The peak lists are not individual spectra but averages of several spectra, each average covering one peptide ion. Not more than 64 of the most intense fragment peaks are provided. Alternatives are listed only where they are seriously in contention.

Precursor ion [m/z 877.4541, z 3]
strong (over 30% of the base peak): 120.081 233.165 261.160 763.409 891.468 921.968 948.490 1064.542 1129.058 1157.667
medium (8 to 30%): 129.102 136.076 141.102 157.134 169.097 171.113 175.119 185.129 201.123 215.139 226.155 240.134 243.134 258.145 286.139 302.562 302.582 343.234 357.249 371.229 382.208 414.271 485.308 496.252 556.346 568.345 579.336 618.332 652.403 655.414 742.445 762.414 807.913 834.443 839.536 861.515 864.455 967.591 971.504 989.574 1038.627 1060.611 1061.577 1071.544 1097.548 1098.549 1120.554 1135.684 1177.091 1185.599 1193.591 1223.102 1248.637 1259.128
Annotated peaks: y3 +PKL = 357.249, y4 +G = 414.271, y5 +A = 485.308, y6 +A = 556.346, y7 +V = 655.414, y9 +AL = 839.536, y11 +GA = 967.591, y12 +A = 1038.627, y13 +P = 1135.684, y13++ = 568.345, y21++ = 1071.544, y22++ +D = 1129.058, y23++ +I = 1185.599, y24++ +F = 1259.128, b2 +LF = 261.160, y22-NH3++ = 1120.554, a2 = 233.165, immonium F = 120.081, immonium Y = 136.076
Hits:
  LFIDNFDKYTDTPAGAALVAAGPKL with a sodium ion in place of a proton (+21.982 Da) (unlocalised) [99%]
Protein match: Phosphoenolpyruvate carboxykinase (ATP) (pckA, P22259)

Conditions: Sample species: Escherichia coli. Fragmented by HCD.